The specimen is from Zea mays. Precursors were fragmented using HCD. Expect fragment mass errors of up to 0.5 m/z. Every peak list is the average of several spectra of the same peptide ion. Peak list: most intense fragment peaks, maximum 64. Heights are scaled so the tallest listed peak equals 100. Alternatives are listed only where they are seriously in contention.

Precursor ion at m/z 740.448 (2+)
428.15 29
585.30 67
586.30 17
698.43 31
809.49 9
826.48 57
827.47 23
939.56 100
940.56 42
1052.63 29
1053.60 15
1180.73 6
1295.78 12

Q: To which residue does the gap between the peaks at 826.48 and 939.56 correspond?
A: Gap: 113.08 | Match: leucine or isoleucine (L/I) | Residue mass: 113.08

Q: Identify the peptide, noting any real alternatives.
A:
#1 AIDQIIQIPTVLR, 99%

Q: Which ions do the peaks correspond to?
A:
- y5, 585.30
- y6, 698.43
- y7, 826.48
- y8, 939.56
- y9, 1052.63
- y10, 1180.73
- y11, 1295.78
- b4, 428.15
- y7-NH3, 809.49
- y5 M+1, 586.30
- y7 M+1, 827.47
- y8 M+1, 940.56
- y9 M+1, 1053.60